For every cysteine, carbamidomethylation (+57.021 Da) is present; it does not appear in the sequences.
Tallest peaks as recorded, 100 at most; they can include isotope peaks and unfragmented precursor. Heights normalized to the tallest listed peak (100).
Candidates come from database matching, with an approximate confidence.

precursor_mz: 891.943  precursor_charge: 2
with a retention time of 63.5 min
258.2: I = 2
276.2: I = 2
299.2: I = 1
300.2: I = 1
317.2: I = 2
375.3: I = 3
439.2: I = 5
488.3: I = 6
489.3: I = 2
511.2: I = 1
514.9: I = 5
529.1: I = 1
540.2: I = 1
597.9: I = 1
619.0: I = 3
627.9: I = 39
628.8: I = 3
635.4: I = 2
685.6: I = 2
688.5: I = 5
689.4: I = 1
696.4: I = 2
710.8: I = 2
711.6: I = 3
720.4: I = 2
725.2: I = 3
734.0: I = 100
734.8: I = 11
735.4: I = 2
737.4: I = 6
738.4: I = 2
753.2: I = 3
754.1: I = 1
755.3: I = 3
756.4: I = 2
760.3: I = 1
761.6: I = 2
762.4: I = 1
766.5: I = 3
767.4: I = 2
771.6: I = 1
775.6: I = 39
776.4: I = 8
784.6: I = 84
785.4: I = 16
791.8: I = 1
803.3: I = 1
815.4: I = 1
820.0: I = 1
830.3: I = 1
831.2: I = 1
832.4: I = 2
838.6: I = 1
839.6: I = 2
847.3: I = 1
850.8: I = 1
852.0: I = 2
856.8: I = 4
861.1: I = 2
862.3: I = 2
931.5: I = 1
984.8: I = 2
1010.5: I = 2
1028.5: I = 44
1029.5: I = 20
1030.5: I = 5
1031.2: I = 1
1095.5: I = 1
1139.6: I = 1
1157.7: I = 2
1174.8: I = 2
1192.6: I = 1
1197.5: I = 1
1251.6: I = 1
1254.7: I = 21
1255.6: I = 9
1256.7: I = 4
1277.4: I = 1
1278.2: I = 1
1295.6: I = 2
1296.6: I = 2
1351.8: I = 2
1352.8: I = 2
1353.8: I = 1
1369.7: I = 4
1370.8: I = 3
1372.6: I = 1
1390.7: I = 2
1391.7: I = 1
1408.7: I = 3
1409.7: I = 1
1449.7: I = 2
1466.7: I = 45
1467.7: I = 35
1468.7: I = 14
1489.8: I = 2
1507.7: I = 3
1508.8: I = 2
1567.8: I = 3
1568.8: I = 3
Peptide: SQTPS(fo)PEPNETVLVEK
P(correct): 0.90
PTMs: formylation on S5 | Formula: C76H123N19O30 | Calculated mass: 1781.8683 Da | Share of listed intensity explained: 74% | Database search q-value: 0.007 | Order not shown by the fragments: S1-Q2, P6-E7, P8-E10, T11-V12, E15-K16
Marked peaks:
- y3, 375.3
- y4, 488.3
- y6, 688.5
- y9, 1028.5
- y9++, 514.9
- y11, 1254.7
- y11++, 627.9
- y12, 1369.7
- y13, 1466.7
- y13++, 734.0
- y14, 1567.8
- y14++, 784.6
- b3, 317.2
- b7, 755.3
- b13, 1408.7
- b14, 1507.7
- y14-H2O++, 775.6
- y15-H2O++, 839.6
- b7-H2O, 737.4
- y4 13C, 489.3
- y6 13C, 689.4
- b7 13C, 756.4
- y9 13C, 1029.5
- y11 13C, 1255.6
- y12 13C, 1370.8
- b13 13C, 1409.7
- y13 13C, 1467.7
- b14 13C, 1508.8
- y14 13C, 1568.8

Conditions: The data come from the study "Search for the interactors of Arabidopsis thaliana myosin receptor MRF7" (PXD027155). The biological source of the sample is Arabidopsis thaliana. The proteins had been digested by trypsin. Note that the data were acquired on LTQ Orbitrap Velos with CID fragmentation. Expect fragment mass errors of up to 0.5 m/z.